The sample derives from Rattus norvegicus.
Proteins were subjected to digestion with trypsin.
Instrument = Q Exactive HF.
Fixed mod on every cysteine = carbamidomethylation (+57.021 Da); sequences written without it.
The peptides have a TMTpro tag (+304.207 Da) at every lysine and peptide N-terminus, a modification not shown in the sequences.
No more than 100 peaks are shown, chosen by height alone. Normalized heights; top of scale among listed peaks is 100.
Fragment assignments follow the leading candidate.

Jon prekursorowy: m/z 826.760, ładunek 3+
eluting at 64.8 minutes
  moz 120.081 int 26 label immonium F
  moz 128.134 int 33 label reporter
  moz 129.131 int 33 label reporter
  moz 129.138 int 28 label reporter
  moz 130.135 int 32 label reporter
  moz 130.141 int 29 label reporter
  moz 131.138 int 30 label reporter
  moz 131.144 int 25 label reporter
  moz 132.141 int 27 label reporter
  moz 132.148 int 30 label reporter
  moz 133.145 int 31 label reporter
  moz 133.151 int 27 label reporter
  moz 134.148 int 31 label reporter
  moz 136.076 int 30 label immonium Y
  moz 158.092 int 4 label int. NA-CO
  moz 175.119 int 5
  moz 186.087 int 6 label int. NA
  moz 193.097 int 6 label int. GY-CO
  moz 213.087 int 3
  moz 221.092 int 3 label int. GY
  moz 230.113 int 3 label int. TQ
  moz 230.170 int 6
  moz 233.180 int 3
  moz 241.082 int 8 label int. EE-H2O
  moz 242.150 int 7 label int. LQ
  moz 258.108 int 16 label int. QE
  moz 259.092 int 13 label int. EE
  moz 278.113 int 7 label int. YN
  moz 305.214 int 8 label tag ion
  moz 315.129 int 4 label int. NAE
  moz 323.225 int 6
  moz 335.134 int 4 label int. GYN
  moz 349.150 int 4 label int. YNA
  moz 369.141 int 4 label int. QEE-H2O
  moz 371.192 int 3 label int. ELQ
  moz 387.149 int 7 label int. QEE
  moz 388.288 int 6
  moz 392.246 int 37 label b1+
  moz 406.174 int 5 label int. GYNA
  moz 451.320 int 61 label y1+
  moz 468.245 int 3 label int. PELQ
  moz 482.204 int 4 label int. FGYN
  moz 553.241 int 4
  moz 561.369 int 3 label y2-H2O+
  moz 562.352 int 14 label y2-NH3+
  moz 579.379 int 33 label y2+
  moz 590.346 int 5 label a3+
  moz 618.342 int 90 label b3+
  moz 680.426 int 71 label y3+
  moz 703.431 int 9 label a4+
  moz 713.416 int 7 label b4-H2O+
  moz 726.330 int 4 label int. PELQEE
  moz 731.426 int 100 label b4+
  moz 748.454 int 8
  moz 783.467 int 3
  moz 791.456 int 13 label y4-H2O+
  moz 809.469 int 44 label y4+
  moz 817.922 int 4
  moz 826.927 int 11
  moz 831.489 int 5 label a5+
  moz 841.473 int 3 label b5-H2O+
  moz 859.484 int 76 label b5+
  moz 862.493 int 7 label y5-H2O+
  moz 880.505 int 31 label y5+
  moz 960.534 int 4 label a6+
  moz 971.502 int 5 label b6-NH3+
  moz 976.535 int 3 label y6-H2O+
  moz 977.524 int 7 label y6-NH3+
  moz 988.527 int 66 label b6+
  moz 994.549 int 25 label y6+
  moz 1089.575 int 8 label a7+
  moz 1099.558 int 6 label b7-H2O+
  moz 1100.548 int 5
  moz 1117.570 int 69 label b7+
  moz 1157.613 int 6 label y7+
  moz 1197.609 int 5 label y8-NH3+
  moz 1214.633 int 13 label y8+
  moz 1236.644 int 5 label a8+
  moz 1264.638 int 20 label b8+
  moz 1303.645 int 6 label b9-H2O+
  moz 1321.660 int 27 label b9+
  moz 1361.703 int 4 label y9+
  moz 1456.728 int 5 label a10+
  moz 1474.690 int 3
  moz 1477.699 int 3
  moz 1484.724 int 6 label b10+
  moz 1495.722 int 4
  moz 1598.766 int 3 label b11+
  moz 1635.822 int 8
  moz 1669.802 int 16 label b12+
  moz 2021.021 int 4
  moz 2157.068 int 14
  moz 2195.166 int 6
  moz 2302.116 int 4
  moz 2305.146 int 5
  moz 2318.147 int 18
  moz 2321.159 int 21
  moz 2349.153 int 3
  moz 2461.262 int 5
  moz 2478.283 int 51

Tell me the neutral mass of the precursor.
2477.258 Da = 3 × (m/z − 1.00728).

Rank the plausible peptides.
1. SPELQEEFGYNAETQK [firm]

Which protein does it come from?
Arfaptin-2 (Arfip2, Q6AY65), residues 175 to 190.